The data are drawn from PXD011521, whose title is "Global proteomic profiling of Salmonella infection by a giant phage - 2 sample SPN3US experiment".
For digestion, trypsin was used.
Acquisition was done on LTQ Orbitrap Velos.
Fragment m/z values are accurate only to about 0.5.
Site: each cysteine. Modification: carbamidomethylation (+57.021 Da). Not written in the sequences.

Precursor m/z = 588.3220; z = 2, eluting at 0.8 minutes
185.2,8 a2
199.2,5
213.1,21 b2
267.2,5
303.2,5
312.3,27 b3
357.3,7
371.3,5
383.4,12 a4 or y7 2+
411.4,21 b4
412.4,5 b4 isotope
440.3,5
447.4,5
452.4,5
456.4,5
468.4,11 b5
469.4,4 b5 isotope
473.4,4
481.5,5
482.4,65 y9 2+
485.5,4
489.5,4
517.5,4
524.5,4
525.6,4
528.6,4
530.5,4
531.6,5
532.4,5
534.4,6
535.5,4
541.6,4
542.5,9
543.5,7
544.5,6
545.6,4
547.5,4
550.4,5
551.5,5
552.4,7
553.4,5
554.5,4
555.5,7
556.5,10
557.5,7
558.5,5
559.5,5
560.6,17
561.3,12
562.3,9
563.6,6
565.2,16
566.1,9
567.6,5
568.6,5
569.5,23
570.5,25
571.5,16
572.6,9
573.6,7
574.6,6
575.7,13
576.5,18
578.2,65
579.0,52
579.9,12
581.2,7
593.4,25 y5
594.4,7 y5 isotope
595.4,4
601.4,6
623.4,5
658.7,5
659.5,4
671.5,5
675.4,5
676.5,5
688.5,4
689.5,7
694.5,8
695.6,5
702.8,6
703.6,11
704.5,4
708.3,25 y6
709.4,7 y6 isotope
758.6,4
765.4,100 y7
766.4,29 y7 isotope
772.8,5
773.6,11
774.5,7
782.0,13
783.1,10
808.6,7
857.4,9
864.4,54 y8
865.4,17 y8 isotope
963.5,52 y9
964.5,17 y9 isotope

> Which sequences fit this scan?
LVVVGDPYASR - high